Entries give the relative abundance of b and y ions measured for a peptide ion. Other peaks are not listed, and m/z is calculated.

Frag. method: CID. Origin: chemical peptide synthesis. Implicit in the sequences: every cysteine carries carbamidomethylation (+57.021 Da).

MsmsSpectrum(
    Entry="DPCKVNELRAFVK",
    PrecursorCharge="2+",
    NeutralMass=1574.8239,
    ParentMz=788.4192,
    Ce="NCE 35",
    data=[(730.906, 999, "y12^2"), (715.366, 50, "b12^2"), (1075.626, 40, "y9"), (665.832, 30, "b11^2"), (682.379, 30, "y11^2"), (733.472, 30, "y6"), (976.557, 30, "y8"), (602.364, 20, "y10^2"), (1203.721, 20, "y10"), (1330.657, 10, "b11")]
)

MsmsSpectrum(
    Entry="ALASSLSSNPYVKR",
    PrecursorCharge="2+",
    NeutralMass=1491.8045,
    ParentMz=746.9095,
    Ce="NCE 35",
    data=[(950.505, 999, "y8"), (654.849, 579, "y12^2"), (662.398, 519, "y5"), (863.473, 450, "y7"), (619.330, 290, "y11^2"), (776.441, 290, "y6"), (1063.589, 270, "y9"), (1150.621, 210, "y10"), (575.814, 160, "y10^2"), (1237.654, 140, "y11"), (711.391, 110, "y13^2"), (1308.691, 90, "y12"), (303.214, 60, "y2"), (402.282, 60, "y3"), (532.298, 60, "y9^2"), (543.314, 60, "b6"), (430.230, 50, "b5"), (256.166, 40, "b3"), (565.346, 40, "y4"), (630.346, 40, "b7"), (717.378, 40, "b8"), (831.421, 40, "b9"), (1190.605, 40, "b12"), (475.756, 30, "y8^2"), (343.198, 20, "b4"), (1091.537, 10, "b11"), (1318.700, 10, "b13")]
)

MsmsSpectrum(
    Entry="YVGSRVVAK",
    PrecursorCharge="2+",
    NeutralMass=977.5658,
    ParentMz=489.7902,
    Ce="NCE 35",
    data=[(716.441, 999, "y7"), (832.468, 370, "b8"), (761.430, 280, "b7"), (662.362, 250, "b6"), (358.724, 150, "y7^2"), (263.139, 130, "b2"), (408.259, 130, "y8^2"), (218.150, 110, "y2"), (659.420, 90, "y6"), (815.510, 70, "y8"), (147.113, 60, "y1"), (317.218, 40, "y3"), (416.287, 40, "y4"), (572.388, 40, "y5"), (416.737, 30, "b8^2"), (320.160, 20, "b3"), (381.219, 20, "b7^2"), (563.294, 20, "b5"), (331.685, 10, "b6^2"), (407.193, 10, "b4")]
)

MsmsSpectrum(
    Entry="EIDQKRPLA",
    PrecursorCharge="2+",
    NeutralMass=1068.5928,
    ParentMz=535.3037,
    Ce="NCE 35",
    data=[(414.240, 999, "y7^2"), (490.780, 789, "b8^2"), (456.293, 592, "y4"), (827.473, 518, "y7"), (770.416, 444, "b6"), (712.446, 321, "y6"), (584.388, 296, "y5"), (243.134, 247, "b2"), (356.727, 247, "y6^2"), (300.192, 234, "y3"), (358.161, 234, "b3"), (486.219, 136, "b4"), (434.238, 62, "b7^2"), (470.782, 49, "y8^2"), (203.139, 25, "y2"), (385.711, 25, "b6^2"), (614.314, 25, "b5"), (228.650, 12, "y4^2")]
)

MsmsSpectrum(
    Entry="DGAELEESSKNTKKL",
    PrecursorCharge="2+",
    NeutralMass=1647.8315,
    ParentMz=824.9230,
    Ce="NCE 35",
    data=[(767.410, 999, "y14^2"), (759.376, 769, "b14^2"), (1389.649, 360, "b13"), (1034.584, 290, "y9"), (905.541, 270, "y8"), (1163.627, 270, "y10"), (638.859, 190, "y11^2"), (1261.554, 150, "b12"), (260.197, 120, "y2"), (703.380, 120, "y12^2"), (603.382, 110, "y5"), (1160.507, 90, "b11"), (1276.711, 90, "y11"), (373.135, 80, "b4"), (744.305, 80, "b7"), (731.477, 70, "y6"), (738.899, 70, "y13^2"), (486.219, 60, "b5"), (615.262, 60, "b6"), (489.340, 50, "y4"), (1046.464, 50, "b10"), (388.292, 40, "y3"), (582.317, 30, "y10^2"), (695.328, 30, "b13^2"), (818.509, 30, "y7"), (918.369, 30, "b9"), (244.093, 20, "b3"), (517.796, 20, "y9^2"), (631.281, 20, "b12^2"), (831.337, 20, "b8"), (1405.753, 20, "y12")]
)

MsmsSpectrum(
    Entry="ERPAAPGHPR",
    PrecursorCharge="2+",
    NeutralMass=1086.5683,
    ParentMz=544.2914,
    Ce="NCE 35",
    data=[(479.770, 999, "y9^2"), (802.432, 999, "y8"), (286.151, 246, "b2"), (466.252, 219, "y4"), (816.411, 137, "b8"), (563.305, 110, "y5"), (525.278, 96, "b5"), (272.172, 68, "y2"), (401.720, 55, "y8^2"), (679.352, 55, "b7"), (175.119, 41, "y1"), (634.342, 41, "y6"), (454.241, 27, "b4"), (409.231, 14, "y3")]
)

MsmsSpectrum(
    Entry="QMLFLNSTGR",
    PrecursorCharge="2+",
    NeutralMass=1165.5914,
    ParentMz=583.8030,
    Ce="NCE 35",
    data=[(647.347, 999, "y6"), (534.263, 919, "y5"), (794.416, 599, "y7"), (907.500, 400, "y8"), (420.220, 390, "y4"), (373.190, 210, "b3"), (454.253, 210, "y8^2"), (333.188, 130, "y3"), (232.140, 120, "y2"), (260.106, 110, "b2"), (397.711, 110, "y7^2"), (520.259, 90, "b4"), (633.343, 70, "b5"), (519.774, 40, "y9^2"), (175.119, 20, "y1"), (324.177, 20, "y6^2"), (747.386, 20, "b6"), (834.418, 20, "b7"), (1038.540, 20, "y9")]
)